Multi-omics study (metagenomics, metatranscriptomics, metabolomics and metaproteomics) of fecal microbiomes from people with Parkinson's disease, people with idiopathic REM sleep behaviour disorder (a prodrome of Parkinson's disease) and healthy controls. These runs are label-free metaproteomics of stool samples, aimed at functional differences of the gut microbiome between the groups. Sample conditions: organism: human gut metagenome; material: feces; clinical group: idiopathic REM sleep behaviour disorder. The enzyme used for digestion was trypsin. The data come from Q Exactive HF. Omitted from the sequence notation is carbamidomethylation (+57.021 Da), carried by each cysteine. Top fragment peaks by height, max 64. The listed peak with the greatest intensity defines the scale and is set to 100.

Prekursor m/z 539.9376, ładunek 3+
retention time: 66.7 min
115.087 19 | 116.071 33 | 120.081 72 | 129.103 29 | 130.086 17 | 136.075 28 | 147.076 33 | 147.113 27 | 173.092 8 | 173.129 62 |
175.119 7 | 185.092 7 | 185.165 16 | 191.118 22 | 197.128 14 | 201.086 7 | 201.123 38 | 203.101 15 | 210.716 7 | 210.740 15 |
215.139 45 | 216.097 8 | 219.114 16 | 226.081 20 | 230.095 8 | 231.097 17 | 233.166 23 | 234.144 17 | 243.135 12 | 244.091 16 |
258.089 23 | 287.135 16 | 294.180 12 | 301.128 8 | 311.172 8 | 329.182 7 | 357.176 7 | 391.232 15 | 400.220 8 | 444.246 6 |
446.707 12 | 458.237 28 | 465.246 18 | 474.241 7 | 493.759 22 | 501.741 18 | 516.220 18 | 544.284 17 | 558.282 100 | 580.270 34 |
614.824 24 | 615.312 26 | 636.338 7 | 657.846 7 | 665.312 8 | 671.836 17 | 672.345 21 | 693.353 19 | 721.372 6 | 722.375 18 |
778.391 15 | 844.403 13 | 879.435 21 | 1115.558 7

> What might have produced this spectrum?
ISQAVHAAHAEINEAG
ID confidence: almost certain, 99%

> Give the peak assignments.
147.076  y2 +AG
201.123  b2 +IS
329.182  b3 +Q
400.220  b4 +A
636.338  b6 +VH
458.237  b9^2 +AAH
493.759  b10^2 +A
1115.558  b11 +E
558.282  b11^2
614.824  b12^2 +I
671.836  b13^2 +N
311.172  b3-18
173.129  a2
287.135  int. SQA
357.176  int. EIN

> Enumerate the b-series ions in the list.
b2, b3, b4, b6, b9, b10, b11, b12 and b13.

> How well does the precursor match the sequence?
The theoretical value, m/z 539.9375, yields a relative error of +0.2 ppm.

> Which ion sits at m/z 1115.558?
Ion b11 is the peak at m/z 1115.558: the first 11 residues (ISQAVHAAHAE), charge 1+.

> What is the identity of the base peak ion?
That peak, m/z 558.282, is b11^2: the first 11 residues (ISQAVHAAHAE), charge 2+.